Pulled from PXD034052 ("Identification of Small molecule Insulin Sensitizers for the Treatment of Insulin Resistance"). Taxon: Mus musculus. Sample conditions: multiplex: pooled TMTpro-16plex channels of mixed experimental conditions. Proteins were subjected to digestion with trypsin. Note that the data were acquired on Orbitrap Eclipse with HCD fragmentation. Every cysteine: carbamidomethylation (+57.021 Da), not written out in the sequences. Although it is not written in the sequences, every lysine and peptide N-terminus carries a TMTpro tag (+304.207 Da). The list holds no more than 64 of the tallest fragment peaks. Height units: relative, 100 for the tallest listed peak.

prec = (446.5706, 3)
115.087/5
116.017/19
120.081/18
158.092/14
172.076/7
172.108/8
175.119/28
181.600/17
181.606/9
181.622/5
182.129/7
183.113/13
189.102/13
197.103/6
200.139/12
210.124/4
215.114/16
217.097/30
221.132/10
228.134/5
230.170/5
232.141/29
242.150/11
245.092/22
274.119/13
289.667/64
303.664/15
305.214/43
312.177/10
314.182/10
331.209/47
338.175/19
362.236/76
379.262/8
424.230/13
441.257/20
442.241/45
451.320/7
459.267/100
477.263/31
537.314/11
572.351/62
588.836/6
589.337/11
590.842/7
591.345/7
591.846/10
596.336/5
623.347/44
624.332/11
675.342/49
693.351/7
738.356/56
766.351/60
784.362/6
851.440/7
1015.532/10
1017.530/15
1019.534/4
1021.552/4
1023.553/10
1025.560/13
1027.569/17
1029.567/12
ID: not identified